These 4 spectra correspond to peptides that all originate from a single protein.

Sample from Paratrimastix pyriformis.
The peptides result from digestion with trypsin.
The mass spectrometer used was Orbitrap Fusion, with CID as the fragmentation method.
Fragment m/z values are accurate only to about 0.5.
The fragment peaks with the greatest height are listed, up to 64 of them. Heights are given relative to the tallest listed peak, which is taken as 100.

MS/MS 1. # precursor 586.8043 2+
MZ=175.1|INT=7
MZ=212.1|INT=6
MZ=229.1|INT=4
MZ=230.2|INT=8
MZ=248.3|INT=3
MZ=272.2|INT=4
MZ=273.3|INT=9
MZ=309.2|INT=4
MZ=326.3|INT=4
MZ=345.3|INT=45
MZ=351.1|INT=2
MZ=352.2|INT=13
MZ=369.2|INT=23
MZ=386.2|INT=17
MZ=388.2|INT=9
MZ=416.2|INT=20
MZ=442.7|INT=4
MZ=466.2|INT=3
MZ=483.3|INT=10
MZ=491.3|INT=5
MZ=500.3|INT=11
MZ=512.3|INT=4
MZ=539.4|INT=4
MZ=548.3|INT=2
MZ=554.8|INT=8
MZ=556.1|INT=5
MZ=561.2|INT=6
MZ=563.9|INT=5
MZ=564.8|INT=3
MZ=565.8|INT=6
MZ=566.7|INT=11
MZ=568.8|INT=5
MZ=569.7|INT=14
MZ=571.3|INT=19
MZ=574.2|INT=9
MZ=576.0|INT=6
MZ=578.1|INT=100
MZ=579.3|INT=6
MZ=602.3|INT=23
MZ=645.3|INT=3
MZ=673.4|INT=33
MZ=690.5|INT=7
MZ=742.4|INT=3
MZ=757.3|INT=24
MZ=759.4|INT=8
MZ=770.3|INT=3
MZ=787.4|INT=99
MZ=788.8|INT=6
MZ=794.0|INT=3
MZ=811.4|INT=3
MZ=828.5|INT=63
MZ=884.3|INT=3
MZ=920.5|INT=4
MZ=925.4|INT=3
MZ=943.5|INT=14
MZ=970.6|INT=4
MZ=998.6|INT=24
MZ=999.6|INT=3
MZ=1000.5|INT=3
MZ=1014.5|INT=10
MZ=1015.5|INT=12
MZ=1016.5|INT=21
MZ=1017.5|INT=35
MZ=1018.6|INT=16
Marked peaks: y1 +R at 175.1, y3 +PN at 386.2, y4 +N at 500.3, y5 +A at 571.3, y6 +W at 757.3, y7 +A at 828.5, b1 +[TMT6plex]-D at 345.3, b2 +A at 416.2, b3 +W at 602.3, b4 +A at 673.4, b5 +N at 787.4, b6 +P at 884.3, b7 +N at 998.6, y2-NH3 at 272.2, y3-NH3 at 369.2, y4-NH3 at 483.3, y7-NH3 at 811.4, b5-NH3 at 770.3, a2 at 388.2, a3 at 574.2, a7 at 970.6, parent-H2O²⁺ at 578.1, b7 isotope at 999.6
Top hit: [TMT6plex]-DAWANPNR
Chance of being right: 99%

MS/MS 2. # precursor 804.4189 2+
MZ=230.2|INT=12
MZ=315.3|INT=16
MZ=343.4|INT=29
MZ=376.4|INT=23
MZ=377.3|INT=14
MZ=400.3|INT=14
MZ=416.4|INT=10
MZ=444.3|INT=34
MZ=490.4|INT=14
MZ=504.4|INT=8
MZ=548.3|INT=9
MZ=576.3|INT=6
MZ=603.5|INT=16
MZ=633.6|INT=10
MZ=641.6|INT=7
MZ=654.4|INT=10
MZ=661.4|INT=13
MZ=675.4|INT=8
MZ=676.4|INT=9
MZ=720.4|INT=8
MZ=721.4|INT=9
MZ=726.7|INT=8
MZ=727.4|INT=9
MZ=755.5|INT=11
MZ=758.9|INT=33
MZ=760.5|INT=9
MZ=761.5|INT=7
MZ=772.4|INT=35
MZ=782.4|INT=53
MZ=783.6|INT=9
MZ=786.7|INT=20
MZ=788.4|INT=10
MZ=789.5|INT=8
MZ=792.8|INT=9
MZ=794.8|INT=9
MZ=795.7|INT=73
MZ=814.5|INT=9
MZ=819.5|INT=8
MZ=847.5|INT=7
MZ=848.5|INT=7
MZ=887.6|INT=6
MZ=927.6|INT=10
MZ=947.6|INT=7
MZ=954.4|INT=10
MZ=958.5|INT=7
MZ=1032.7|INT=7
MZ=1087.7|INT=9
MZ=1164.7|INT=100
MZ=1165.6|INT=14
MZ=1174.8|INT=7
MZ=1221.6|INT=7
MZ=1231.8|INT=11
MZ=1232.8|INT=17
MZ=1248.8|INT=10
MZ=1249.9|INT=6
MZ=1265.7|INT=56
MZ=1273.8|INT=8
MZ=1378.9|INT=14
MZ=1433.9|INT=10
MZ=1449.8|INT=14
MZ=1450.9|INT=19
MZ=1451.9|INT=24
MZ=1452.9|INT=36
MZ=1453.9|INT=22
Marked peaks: y7 at 954.4, y9 +PL at 1164.7, y10 +T at 1265.7, y10²⁺ at 633.6, b1 +[TMT6plex]-L at 343.4, b2 +T at 444.3, b4 +PL at 654.4, b5 +C[Carbamidomethyl] at 814.5, b6 +L at 927.6, b7 +C[Carbamidomethyl] at 1087.7, b8 +S at 1174.8, b9 +V at 1273.8, b10 +C[Carbamidomethyl] at 1433.9, y4-NH3 at 504.4, a1 at 315.3, a2 at 416.4, parent-H2O²⁺ at 795.7, y9 isotope at 1165.6
Top hit: [TMT6plex]-LTPLC[Carbamidomethyl]LC[Carbamidomethyl]SVC[Carbamidomethyl]R
Chance of being right: 99%

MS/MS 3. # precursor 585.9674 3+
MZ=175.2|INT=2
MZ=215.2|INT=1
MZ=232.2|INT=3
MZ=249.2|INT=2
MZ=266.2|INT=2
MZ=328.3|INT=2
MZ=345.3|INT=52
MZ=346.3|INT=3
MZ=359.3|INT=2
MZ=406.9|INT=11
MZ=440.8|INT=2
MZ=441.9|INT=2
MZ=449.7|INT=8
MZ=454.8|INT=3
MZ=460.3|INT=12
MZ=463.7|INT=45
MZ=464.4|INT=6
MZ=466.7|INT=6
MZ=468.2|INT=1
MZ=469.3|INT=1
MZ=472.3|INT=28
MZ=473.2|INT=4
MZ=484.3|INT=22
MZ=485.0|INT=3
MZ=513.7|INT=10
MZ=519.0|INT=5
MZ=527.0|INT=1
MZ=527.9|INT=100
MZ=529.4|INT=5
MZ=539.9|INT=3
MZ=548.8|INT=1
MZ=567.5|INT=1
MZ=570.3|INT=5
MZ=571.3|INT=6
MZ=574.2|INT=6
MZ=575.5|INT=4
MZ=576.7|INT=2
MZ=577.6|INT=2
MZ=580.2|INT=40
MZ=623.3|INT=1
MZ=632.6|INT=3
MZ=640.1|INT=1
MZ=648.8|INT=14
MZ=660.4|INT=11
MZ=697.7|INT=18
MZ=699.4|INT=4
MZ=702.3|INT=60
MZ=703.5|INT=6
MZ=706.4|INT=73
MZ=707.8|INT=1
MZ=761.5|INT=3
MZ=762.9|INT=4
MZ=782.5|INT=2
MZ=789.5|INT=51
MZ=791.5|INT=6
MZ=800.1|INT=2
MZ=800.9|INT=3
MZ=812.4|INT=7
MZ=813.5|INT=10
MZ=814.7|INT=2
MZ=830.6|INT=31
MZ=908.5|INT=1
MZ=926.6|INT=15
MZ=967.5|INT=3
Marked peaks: y1 +R at 175.2, y2 +G at 232.2, y3 +L at 345.3, y4 +D at 460.3, y6 +LE at 702.3, y7 +Q at 830.6, y8 +H at 967.5, y8²⁺ at 484.3, y12²⁺ at 699.4, b1 +[TMT6plex]-E at 359.3, b2 +L at 472.3, b3 +G at 529.4, b4 +M at 660.4, b5 +E at 789.5, b6 +H at 926.6, b6²⁺ at 463.7, b7²⁺ +Q at 527.9, b9²⁺ +LE at 648.8, b10²⁺ +D at 706.4, b11²⁺ +L at 762.9, b12²⁺ +G at 791.5, y5-H2O at 571.3, y7-NH3 at 813.5, y7-H2O²⁺ at 406.9, b10-H2O²⁺ or b10-NH3²⁺ at 697.7, parent-H2O³⁺ at 580.2, b2 isotope at 473.2, y6 isotope at 703.5
Top hit: [TMT6plex]-ELGMEHQLEDLGR
Chance of being right: 99%

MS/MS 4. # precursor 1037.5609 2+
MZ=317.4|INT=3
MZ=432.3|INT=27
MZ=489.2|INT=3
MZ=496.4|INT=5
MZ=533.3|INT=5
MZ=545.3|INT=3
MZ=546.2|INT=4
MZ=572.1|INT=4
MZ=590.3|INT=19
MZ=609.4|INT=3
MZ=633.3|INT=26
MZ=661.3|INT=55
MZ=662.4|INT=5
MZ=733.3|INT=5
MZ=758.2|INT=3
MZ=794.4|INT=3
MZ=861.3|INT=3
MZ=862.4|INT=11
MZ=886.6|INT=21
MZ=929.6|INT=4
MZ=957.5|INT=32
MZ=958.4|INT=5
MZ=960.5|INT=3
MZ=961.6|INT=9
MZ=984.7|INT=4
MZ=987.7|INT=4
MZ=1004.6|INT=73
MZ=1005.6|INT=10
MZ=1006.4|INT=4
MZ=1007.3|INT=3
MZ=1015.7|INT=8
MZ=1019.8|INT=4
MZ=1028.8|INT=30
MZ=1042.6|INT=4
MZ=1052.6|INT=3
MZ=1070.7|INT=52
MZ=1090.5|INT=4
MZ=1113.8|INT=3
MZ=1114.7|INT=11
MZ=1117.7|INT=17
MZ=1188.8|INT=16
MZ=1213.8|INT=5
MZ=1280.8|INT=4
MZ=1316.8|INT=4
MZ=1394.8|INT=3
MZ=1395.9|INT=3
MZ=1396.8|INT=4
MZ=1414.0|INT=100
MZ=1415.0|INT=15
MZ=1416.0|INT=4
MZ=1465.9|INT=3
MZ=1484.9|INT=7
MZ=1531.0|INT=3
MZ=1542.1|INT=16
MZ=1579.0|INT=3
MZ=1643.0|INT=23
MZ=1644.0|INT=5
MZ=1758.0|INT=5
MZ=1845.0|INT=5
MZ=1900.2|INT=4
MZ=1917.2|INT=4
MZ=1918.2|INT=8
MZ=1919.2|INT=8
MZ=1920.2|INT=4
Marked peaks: y4 at 496.4, y5 +L at 609.4, y7 +NA at 794.4, y9 +PL at 1004.6, y10 +L at 1117.7, y11 +A at 1188.8, y12 +Q at 1316.8, y13 +P at 1414.0, y14 +A at 1484.9, y15 +G at 1542.1, y16 +T at 1643.0, y17 +D at 1758.0, b1 +[TMT6plex]-S at 317.4, b2 +D at 432.3, b3 +T at 533.3, b4 +G at 590.3, b5 +A at 661.3, b7 +PQ at 886.6, b8 +A at 957.5, b9 +L at 1070.7, b11 +PL at 1280.8, b12 +N at 1394.8, b13 +A at 1465.9, b14 +L at 1579.0, b17 +SYA at 1900.2, y9-NH3 at 987.7, y13-NH3 at 1396.8, b9-H2O at 1052.6, a5 at 633.3, a8 at 929.6, a9 at 1042.6, parent-H2O²⁺ at 1028.8, b8 isotope at 958.4, y9 isotope at 1005.6, y13 isotope at 1415.0, y16 isotope at 1644.0
Top hit: [TMT6plex]-SDTGAPQALPLNALSYAR
Chance of being right: 99%

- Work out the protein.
  Duf1000 Domain of Thioredoxin-Li 1 (PAPYR_4076, A0ABQ8UNG1).

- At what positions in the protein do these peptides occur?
  ELGMEHQLEDLGR (75-87), DAWANPNR (626-633), LTPLCLCSVCR (715-725), SDTGAPQALPLNALSYAR (873-890).

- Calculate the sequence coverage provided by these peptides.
  Out of 920 residues, 50; that is 5%.